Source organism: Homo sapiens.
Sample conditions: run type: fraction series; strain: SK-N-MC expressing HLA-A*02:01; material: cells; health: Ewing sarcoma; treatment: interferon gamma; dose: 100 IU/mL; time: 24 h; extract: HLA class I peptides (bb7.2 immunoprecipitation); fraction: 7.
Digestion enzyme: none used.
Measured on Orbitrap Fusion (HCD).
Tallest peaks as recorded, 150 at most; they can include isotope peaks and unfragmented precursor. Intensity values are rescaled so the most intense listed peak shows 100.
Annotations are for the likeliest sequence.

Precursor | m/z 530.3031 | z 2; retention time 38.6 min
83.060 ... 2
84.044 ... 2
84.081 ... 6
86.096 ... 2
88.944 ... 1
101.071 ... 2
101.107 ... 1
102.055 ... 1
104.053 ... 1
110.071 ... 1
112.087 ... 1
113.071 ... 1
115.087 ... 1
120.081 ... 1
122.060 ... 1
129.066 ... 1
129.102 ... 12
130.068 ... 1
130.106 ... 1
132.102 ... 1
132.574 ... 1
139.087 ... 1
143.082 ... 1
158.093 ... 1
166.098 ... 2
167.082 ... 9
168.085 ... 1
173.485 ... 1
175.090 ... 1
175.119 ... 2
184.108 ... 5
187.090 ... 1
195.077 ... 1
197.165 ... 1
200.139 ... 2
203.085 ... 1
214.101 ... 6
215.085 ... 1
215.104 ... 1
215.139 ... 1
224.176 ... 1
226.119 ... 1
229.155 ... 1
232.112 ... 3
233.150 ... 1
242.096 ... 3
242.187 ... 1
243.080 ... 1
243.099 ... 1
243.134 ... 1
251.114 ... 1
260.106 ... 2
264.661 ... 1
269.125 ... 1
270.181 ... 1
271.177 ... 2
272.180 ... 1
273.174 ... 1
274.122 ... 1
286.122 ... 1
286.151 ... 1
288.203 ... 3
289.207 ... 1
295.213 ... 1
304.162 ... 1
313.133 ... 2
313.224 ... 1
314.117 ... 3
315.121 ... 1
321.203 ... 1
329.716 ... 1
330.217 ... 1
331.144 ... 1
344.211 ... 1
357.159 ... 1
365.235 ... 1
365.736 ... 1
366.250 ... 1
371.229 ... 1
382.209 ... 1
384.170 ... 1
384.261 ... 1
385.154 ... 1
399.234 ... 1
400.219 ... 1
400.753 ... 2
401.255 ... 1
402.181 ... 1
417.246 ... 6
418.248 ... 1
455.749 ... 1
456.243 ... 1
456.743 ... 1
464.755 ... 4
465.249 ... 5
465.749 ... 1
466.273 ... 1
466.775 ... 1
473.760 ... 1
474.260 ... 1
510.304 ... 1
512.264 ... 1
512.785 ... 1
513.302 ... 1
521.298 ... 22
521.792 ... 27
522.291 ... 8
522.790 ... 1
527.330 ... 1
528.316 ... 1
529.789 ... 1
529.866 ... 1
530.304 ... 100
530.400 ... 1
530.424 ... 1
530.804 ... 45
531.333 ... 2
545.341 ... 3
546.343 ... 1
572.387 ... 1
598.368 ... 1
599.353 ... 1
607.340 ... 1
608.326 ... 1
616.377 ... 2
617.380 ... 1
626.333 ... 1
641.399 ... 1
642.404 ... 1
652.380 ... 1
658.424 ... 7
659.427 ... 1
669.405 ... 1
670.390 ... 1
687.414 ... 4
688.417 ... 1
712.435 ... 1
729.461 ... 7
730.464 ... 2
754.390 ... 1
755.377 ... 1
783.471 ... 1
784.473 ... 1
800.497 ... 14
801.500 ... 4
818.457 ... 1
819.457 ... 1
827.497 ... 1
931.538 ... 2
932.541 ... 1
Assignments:
mz,ion
132.102,y1+ +L
288.203,y2+ +R
417.246,y3+ +E
658.424,y5+ +KL
329.716,y5++
729.461,y6+ +A
365.235,y6++
800.497,y7+ +A
400.753,y7++
931.538,y8+ +M
466.273,y8++
260.106,b2+ +QM
331.144,b3+ +A
402.181,b4+ +A
464.755,b8++
271.177,y2-NH3+
399.234,y3-H2O+
400.219,y3-NH3+
513.302,y4-NH3+
641.399,y5-NH3+
321.203,y5-NH3++
712.435,y6-NH3+
783.471,y7-NH3+
242.096,b2-H2O+
243.080,b2-NH3+
313.133,b3-H2O+
314.117,b3-NH3+
384.170,b4-H2O+
385.154,b4-NH3+
512.264,b5-H2O+
626.333,b6-NH3+
754.390,b7-H2O+
755.377,b7-NH3+
455.749,b8-H2O++
456.243,b8-NH3++
101.071,a1+
232.112,a2+
521.298,precursor-H2O++
521.792,precursor-NH3++
530.304,precursor++
115.087,internal-AA-CO
143.082,internal-AA
175.090,internal-MA-CO
200.139,internal-AK
203.085,internal-MA
215.139,internal-LE-CO
242.187,internal-KL
243.134,internal-LE
274.122,internal-MAA
286.151,internal-ER
313.224,internal-AKL
371.229,internal-KLE
384.261,internal-AAKL
527.330,internal-KLER
84.044,imm. E-H2O
84.081,imm. K-NH3
86.096,imm. L/I
101.107,imm. K
102.055,imm. E
104.053,imm. M
112.087,imm. R-NH3
243.099,b2-H2O+ iso1
272.180,y2-NH3+ iso1
289.207,y2+ iso1
315.121,b3-NH3+ iso1
330.217,y5++ iso1
365.736,y6++ iso1
401.255,y7++ iso1
418.248,y3+ iso1
456.743,b8-NH3++ iso1
466.775,y8++ iso1
522.291,precursor-NH3++ iso1
522.790,precursor-NH3++ iso2
530.804,precursor++ iso1
642.404,y5-NH3+ iso1
659.427,y5+ iso1
730.464,y6+ iso1
784.473,y7-NH3+ iso1
801.500,y7+ iso1
932.541,y8+ iso1
Sequence: QMAAKLERL 0.90; or QMAALKERL 0.05
Two adjacent residues could be the other way round.
Modified residues: none; Explained intensity: 79%; Organism: Homo sapiens; Neutral mass: 1058.592 Da; Order not shown by the fragments: K5-L6